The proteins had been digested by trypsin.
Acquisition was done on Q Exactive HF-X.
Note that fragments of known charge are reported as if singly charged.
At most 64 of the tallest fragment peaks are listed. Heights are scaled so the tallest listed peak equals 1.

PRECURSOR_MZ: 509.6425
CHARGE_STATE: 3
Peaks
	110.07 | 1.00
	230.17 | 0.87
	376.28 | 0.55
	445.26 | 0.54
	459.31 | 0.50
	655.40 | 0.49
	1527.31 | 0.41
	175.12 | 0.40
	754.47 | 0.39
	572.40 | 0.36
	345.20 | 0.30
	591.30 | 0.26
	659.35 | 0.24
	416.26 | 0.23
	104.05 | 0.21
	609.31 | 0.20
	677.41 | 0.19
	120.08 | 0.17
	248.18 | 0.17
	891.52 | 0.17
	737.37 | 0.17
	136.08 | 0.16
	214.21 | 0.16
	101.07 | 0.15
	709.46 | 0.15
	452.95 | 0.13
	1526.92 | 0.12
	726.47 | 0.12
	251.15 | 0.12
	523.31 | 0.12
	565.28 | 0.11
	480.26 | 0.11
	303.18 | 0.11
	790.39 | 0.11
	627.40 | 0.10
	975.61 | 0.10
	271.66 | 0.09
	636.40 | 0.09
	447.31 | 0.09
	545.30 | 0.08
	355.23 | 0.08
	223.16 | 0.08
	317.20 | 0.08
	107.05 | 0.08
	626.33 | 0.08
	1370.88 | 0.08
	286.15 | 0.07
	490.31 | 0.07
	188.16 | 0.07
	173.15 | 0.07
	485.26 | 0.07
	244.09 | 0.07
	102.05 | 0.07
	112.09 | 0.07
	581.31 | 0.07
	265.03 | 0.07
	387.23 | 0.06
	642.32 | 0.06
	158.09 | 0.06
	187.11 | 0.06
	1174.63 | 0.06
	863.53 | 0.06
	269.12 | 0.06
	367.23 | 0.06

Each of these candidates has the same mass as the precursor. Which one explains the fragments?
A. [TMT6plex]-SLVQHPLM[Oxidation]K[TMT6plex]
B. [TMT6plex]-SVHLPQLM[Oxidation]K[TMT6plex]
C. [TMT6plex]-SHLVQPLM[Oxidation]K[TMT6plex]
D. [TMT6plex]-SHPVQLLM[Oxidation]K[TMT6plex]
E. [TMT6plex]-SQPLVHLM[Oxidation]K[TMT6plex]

Answer: E ([TMT6plex]-SQPLVHLM[Oxidation]K[TMT6plex]).

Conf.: very strong, 99%
Identified fragments: 101.07 Q immonium; 104.05 M immonium; 110.07 H immonium; 230.17 tag ion; 317.20 b1; 355.23 y4-64^2+; 376.28 y1; 387.23 y4^2+; 445.26 b2; 459.31 y2-64; 523.31 y2; 572.40 y3-64; 627.40 a4; 636.40 y3; 655.40 b4; 709.46 y4-64; 726.47 a5; 754.47 b5; 863.53 a6; 891.52 b6; 1526.92 prec